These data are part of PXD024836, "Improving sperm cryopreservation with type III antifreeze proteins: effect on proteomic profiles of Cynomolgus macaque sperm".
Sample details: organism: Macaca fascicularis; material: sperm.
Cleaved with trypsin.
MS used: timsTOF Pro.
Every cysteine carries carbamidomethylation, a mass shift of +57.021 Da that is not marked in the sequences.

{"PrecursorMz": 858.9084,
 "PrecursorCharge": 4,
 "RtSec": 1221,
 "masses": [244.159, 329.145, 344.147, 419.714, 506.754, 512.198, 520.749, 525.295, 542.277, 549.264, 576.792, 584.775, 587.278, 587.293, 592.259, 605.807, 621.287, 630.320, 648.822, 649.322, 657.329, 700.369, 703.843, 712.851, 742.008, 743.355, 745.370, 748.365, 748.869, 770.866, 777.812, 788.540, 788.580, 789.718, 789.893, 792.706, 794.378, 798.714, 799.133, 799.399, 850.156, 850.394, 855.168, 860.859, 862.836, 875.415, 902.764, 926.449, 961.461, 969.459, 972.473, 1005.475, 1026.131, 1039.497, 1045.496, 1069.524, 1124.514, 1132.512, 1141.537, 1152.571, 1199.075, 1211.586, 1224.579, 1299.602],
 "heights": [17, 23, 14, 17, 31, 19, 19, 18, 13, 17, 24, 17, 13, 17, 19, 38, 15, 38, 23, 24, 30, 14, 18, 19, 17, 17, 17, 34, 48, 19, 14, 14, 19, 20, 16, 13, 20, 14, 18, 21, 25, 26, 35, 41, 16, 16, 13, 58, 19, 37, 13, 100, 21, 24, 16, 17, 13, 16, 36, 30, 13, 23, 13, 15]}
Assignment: KDLPAGEEGAALGSQASTSSSAHLSTAAHASPSGPGK
Assignment confidence: about even
Neutral mass: 3431.604 Da
Fragment assignments:
b16++ iso1	748.869
y21++	969.459
b16++	748.365
b12	1152.571
b14++ iso1	649.322
b12++	576.792
b11	1039.497
b14++	648.822
int. EGAA	329.145
y34+++	1026.131
b15++	712.851
y11-H2O	961.461
b5	525.295
b15-H2O++	703.843
y24+++	742.008
y25-NH3++	1132.512
y19++	875.415
y8	700.369
y26+++	798.714
y27-NH3++	1224.579
y6	542.277
b24-H2O++	1124.514